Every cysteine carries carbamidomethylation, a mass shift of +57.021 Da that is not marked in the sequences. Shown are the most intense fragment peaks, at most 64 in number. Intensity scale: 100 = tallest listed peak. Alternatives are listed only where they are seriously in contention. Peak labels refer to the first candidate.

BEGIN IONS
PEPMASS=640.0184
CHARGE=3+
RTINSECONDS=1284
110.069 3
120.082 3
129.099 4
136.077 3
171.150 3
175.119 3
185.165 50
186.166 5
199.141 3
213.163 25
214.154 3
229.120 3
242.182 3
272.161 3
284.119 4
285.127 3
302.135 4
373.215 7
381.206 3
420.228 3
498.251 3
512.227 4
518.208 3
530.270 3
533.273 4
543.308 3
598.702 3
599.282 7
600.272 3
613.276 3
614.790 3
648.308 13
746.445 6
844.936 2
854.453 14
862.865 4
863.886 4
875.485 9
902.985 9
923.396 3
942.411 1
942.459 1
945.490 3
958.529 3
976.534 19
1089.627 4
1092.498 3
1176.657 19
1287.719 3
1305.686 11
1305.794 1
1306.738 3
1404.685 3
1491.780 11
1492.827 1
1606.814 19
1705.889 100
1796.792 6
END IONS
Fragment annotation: 746.445 [y6], 875.485 [y7], 976.534 [y8], 1089.627 [y9], 1176.657 [y10], 1305.686 [y11], 1491.780 [y13], 1606.814 [y14], 1705.889 [y15], 902.985 [y16++], 213.163 [b2], 958.529 [y8-H2O], 844.936 [y15-NH3++], 185.165 [a2], 229.120 [int. VE], 302.135 [int. VDS], 186.166 [a2 isotope]
First choice: LVVDSVESITETEQLKK
ID confidence: near certain, 99%
Modified residues: none
Error: +1.4 ppm
Matched intensity: 66%
Backbone bonds with an ion: 10 of 16

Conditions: Recorded for this sample: organism: Schwanniomyces etchellsii; strain: CECT 11406; material: yeast cells. Enzyme used for proteolysis: trypsin. Spectra from TripleTOF 6600+.